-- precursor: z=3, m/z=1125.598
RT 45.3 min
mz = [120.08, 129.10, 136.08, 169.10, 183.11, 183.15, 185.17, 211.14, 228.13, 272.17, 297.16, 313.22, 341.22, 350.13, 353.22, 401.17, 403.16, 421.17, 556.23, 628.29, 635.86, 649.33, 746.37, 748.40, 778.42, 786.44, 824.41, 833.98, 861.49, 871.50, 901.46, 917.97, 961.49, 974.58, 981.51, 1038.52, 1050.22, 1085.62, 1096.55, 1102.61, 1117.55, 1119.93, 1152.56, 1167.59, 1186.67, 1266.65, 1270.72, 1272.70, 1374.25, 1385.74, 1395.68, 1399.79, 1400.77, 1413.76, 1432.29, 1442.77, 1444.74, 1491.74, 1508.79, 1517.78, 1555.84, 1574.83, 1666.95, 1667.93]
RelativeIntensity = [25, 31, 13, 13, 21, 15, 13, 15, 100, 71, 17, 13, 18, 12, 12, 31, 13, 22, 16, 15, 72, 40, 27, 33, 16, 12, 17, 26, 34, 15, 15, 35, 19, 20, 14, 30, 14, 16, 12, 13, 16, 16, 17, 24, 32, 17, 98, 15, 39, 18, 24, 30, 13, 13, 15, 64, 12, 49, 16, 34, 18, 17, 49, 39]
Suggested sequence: GAVIGDDPVFSKNIASFTIGDPAQLLVNMKEK - high
Chemical formula: C151H244N38O47S; Intensity explained: 53%; Bond coverage: 14 of 31; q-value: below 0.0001; Source protein: Uncharacterized protein (Amuc_1569, B2ULK3); Position in protein: 71-102; Protein's organism: Akkermansia muciniphila; Precursor neutral mass: 3373.772 Da
What each peak is: 120.08: imm. F | 129.10: y1-18 | 169.10: internal-PA | 228.13: b3 | 297.16: internal-PAQ | 313.22: a4 | 341.22: b4 | 401.17: internal-IGDD | 628.29: b7 | 635.86: y11^2+ | 649.33: y5 | 748.40: y6 | 778.42: y14^2+ | 824.41: b9 | 861.49: y7 | 901.46: b18-18^2+ | 974.58: y8 | 981.51: y18^2+ | 1085.62: y9-17 | 1102.61: y9 | 1119.93: prec-17^3+ | 1270.72: y11 | 1374.25: y25^2+ | 1385.74: y12 | 1413.76: b14 | 1442.77: y13 | 1508.79: y28-18^2+ | 1517.78: y28^2+ | 1555.84: y14

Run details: Sampled organism(s): Akkermansia muciniphila ATCC BAA-835. Sample details: strain: MucT (ATCC BAA-835); material: cells; medium: basal medium; treatment: vehicle control; time: 21 h. The digesting enzyme was trypsin. The instrument was Orbitrap Exploris 480, and the fragmentation method was HCD.